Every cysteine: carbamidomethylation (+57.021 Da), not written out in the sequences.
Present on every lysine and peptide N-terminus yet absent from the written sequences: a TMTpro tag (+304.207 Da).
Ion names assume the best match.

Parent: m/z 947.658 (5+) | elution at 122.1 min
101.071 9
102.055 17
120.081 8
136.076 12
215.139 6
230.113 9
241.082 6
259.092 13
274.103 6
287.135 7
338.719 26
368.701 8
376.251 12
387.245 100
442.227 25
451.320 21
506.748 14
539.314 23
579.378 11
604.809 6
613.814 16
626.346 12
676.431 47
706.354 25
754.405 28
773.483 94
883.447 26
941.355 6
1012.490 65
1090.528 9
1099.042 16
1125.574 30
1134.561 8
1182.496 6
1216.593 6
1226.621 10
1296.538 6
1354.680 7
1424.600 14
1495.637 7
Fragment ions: {"387.245": "y4++", "773.483": "y4+", "1012.490": "b6+", "676.431": "y3+", "1125.574": "b7+", "754.405": "b4+", "883.447": "b5+", "338.719": "y3++", "539.314": "b2+", "451.320": "y1+", "102.055": "immonium E", "1099.042": "y15++", "259.092": "int EE", "136.076": "immonium Y", "626.346": "b3+", "376.251": "b1+", "579.378": "y2+", "1226.621": "b8+", "101.071": "immonium Q", "1090.528": "y15-NH3++", "230.113": "int TQ", "120.081": "immonium F", "1134.561": "y16++", "287.135": "int TQG", "1354.680": "b9+", "241.082": "int EE-H2O", "215.139": "int IT", "274.103": "int TGD"}
Top hit: AYSQEEITQGFEETGDTLYAPY(ph)STHFQLQNQPPQK
Certainty: 85%
Other possibilities: something else 15%
Molecular formula: C196[13C]14H312N47[15N]4O71P
Calculated monoisotopic mass: 4733.2460 Da
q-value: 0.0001
Protein match: Retinoic acid-induced protein 3 (GPRC5A, Q8NFJ5)
Position in protein: 299-333
Organism: Homo sapiens
Order not fixed by the main ion series: G10-Y19, P21-Q31

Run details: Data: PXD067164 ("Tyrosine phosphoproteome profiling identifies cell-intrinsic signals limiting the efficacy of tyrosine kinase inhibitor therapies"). The sample is from Homo sapiens. Recorded for this sample: material: cultured cancer cells; medium: RPMI-1640 with 10% FBS; extract: phosphotyrosine peptide immunoprecipitation then Fe-NTA enrichment. Proteolysis was carried out with trypsin. Spectra were recorded on Orbitrap Exploris 480 using HCD fragmentation.